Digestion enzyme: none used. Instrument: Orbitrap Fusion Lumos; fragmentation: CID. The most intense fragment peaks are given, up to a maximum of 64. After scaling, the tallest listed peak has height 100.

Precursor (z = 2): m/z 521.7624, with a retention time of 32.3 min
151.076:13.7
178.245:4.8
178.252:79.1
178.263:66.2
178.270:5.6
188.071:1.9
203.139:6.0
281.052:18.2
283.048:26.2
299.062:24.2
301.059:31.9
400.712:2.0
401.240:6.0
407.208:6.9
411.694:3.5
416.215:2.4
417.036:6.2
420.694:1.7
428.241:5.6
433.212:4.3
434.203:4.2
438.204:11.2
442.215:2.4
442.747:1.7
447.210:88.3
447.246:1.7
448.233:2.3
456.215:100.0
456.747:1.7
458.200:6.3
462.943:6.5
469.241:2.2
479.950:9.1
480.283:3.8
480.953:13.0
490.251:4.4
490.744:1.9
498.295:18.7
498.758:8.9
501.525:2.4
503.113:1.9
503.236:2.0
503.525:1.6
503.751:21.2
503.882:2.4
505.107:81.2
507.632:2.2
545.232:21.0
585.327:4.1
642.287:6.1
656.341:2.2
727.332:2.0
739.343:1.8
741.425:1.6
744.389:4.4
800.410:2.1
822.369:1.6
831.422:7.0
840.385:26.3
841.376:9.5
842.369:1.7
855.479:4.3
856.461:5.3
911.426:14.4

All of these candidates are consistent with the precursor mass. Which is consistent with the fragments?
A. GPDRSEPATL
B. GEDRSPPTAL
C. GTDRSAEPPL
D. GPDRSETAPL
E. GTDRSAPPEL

Candidate B. Looking at matched b and y ions, we get 5 for A, 14 for B, 2 for C, 4 for D and 2 for E.

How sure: 99%
Assignments:
ion	m/z
y2	203.139
y4	401.240
b8-H2O(2+)	411.694
b8(2+)	420.694
b9-H2O(2+)	447.210
b9(2+)	456.215
b4	458.200
y5-H2O	480.283
y5	498.295
b5	545.232
y6	585.327
b6	642.287
b7	739.343
y7	741.425
b8-H2O	822.369
b8	840.385
y8	856.461
b9	911.426